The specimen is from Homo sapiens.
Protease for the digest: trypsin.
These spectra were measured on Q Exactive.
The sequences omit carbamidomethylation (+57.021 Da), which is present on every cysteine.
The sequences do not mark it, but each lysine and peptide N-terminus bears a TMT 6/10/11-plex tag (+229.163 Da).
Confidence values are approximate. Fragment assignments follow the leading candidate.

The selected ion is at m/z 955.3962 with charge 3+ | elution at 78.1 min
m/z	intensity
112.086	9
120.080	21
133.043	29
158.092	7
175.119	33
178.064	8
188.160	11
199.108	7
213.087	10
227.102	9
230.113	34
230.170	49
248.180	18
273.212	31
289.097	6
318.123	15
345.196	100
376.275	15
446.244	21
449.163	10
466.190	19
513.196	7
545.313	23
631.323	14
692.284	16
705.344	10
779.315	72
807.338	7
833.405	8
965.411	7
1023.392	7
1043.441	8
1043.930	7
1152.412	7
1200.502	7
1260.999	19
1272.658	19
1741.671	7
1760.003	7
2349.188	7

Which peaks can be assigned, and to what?
y1 at 175.119, y3 at 466.190, y5 at 692.284, y6 at 779.315, y8 at 1023.392, y13²⁺ at 807.338, b1 at 345.196, b2 at 446.244, b3 at 545.313, b4 at 705.344, b5 at 833.405, b15²⁺ at 1043.441, y1-NH3 at 158.092, y2-NH3 at 318.123, y3-NH3 at 449.163, int PE-CO at 199.108, int PE at 227.102, int CQ at 289.097, Imm-R-NH3 at 112.086, Imm-F at 120.080, Imm-C(cam) at 133.043, tag ion at 230.170

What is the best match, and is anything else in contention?
- N[Deamidated]TVCQCEEGTFREEDSPEMCR, 99%

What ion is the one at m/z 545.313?
The signal at m/z 545.313 is annotated b3: the first 3 residues (NTV), charge 1+.

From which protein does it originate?
Tumor necrosis factor receptor superfamily member 10B (TNFRSF10B, O14763), residues 134 to 154.

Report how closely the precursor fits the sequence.
Against the calculated m/z of 955.3979, the error is -1.8 ppm.